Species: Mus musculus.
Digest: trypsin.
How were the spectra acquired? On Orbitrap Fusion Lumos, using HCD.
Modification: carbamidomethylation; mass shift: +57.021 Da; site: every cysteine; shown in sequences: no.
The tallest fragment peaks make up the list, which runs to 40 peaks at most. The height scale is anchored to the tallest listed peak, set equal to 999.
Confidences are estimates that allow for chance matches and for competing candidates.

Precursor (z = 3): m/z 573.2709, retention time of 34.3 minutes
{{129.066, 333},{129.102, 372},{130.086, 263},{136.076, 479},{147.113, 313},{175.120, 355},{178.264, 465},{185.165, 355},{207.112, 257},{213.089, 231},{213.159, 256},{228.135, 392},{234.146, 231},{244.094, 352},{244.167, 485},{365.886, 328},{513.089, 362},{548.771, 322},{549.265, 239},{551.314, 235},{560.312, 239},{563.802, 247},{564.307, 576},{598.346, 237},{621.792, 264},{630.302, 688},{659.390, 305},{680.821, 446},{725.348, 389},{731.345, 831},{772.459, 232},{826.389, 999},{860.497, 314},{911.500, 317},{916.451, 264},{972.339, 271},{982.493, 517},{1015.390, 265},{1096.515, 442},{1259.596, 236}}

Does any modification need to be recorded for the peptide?
No, none to report.

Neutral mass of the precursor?
1716.791 Da, where the mass equals 3 times (m/z − 1.00728).

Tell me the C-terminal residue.
K = lysine.

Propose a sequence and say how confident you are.
AGQTTYNGVTDCFRK (confidence 99%)

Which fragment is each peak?
826.39 (y6), 731.35 (y12 2+), 630.30 (y10 2+), 982.49 (y8), 136.08 (imm(Y)), 680.82 (y11 2+), 1096.52 (y9), 725.35 (y5), 129.10 (y1-H2O), 129.07 (b2), 548.77 (y9 2+), 147.11 (y1), 621.79 (y10-NH3 2+), 130.09 (y1-NH3), 1259.60 (y10)

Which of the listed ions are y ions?
y1, y5, y6, y8, y9, y10, y11 and y12.